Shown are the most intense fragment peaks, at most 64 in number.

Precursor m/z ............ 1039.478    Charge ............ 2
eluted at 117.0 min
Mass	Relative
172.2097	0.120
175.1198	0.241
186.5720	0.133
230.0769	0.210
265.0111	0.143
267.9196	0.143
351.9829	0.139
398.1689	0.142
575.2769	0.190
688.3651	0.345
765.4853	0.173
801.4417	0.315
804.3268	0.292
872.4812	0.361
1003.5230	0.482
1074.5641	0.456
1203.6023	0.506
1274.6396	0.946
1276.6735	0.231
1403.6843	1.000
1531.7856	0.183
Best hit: [Acetyl]-MDNSGKEAEAMALLAEAER, 99%
Theoretical neutral mass: 2076.9456 Da; Cleavages seen: 11 of 18; Species: Homo sapiens; Order not shown by the fragments: M1-G5, A15-E18
Labelled peaks: y13 1403.6843 | y12 1274.6396 | y11 1203.6023 | y9 1003.5230 | y10 1074.5641 | y8 872.4812 | y6 688.3651 | y7 801.4417 | b7 804.3268 | y1 175.1198 | DN internal 230.0769 | y5 575.2769 | y14 1531.7856

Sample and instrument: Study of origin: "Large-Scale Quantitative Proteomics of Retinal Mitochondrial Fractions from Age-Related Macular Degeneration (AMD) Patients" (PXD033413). Species of origin: Homo sapiens. Sample details: material: retinal pigment epithelium, organelle-enriched fraction; clinical group: no AMD (Minnesota Grading System stage 1). For digestion, trypsin was used. Instrument: Orbitrap Fusion Lumos.